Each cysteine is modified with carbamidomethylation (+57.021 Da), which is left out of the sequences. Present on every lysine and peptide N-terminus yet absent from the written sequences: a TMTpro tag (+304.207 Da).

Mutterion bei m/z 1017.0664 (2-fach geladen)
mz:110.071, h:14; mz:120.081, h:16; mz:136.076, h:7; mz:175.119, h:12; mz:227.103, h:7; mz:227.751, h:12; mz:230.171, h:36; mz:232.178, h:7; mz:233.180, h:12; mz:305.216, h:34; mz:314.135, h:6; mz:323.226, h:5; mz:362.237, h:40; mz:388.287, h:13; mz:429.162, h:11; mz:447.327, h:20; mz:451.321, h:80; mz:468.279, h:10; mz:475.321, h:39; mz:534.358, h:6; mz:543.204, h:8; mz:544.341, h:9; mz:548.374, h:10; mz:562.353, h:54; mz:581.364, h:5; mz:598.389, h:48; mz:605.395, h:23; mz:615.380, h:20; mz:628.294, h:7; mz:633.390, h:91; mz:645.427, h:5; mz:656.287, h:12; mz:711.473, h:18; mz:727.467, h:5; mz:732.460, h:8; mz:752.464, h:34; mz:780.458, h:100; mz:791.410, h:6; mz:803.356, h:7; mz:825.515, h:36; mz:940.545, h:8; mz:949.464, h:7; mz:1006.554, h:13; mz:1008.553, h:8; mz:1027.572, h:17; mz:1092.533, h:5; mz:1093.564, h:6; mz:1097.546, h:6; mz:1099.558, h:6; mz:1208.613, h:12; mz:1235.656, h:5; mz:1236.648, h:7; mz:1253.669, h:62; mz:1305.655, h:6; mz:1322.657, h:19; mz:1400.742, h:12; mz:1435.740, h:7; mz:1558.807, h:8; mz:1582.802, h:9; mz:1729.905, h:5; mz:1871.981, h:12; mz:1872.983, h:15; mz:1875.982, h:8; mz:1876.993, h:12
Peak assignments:
b5: 780.458
b4: 633.390
y1: 451.321
y8: 1253.669
b3: 562.353
y2: 598.389
b1: 362.237
b2: 475.321
y4: 825.515
tag ion: 305.216
a5: 752.464
a4: 605.395
b4-H2O: 615.380
a2: 447.327
b10: 1322.657
y3: 711.473
y6: 1027.572
F immonium: 120.081
b7: 1006.554
y9: 1400.742
b9: 1208.613
int. PESDNL: 656.287
int. PESD: 429.162
b12: 1582.802
b3-H2O: 544.341
p-NH3^2: 1008.553
y5: 940.545
int. PESDN: 543.204
y11: 1558.807
int. PE: 227.103
b11: 1435.740
y8-NH3: 1236.648
a3: 534.358
int. PES: 314.135
y8-H2O: 1235.656
y2-NH3: 581.364
First choice: GISAFPESDNLFK - firm
Formula: C81[13C]14H147N17[15N]4O27
Calculated mass: 2032.1126 Da
Intensity explained: 78%
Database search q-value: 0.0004
Measured neutral mass: 2032.118 Da

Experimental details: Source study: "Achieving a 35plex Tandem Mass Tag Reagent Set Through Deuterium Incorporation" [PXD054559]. The material is from Homo sapiens. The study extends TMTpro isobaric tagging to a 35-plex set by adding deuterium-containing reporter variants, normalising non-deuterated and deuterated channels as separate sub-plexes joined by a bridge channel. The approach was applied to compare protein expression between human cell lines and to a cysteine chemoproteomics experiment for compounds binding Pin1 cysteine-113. Experimental condition: material: cells. Proteolysis was carried out with trypsin. Peptides were fragmented with HCD.